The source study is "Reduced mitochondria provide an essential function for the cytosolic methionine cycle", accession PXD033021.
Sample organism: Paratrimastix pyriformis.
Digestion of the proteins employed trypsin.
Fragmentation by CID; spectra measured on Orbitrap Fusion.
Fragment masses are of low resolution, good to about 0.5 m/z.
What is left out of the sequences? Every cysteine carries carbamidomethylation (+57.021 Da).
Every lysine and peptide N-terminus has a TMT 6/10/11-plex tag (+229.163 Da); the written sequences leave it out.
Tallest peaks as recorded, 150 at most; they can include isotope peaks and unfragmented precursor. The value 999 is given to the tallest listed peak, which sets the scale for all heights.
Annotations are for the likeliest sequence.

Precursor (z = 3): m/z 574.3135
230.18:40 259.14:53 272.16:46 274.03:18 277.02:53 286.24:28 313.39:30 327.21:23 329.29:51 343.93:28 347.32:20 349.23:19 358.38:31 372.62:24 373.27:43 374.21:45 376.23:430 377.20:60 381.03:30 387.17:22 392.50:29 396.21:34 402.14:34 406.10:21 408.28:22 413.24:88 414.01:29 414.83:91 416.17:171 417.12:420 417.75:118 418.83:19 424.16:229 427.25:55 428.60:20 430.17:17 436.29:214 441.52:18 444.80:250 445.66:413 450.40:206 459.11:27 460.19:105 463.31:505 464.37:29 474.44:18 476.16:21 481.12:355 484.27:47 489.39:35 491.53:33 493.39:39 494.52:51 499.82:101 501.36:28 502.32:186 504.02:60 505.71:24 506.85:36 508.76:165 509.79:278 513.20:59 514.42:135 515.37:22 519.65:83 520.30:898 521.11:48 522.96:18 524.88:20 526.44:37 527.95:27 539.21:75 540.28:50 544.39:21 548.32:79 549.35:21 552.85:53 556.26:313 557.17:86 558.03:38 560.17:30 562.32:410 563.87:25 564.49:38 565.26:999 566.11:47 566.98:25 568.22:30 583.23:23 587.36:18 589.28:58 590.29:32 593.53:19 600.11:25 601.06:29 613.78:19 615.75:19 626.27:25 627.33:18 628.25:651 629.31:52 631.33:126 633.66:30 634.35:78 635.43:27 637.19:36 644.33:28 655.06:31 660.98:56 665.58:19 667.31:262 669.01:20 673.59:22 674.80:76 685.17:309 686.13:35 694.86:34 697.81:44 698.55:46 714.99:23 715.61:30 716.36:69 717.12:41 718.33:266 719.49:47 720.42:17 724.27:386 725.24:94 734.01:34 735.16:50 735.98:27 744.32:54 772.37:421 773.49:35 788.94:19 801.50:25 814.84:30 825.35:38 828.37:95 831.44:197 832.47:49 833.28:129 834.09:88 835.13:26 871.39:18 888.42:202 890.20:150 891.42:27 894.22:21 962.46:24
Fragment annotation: 272.16 = y_2, 460.19 = y_4, 589.28 = y_5, 833.28 = y_7, 417.12 = y_7++, 890.20 = y_8, 445.66 = y_8++, 502.32 = y_9++, 718.33 = b_4, 831.44 = b_5, 888.42 = b_6, 444.80 = b_6++, 631.33 = b_9++, 719.49 = b_4 iso1, 832.47 = b_5 iso1, 834.09 = y_7 iso1
Suggested sequence: FPPFLGPFESTPR (prob. 0.99)
PTMs: only the fixed ones
Mass error: -0.0 ppm
Backbone bonds with an ion: 6 of 12
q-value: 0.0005
Protein: Uncharacterized protein (PAPYR_4775, A0ABQ8UNG0)
Location: 517-529
Species: Paratrimastix pyriformis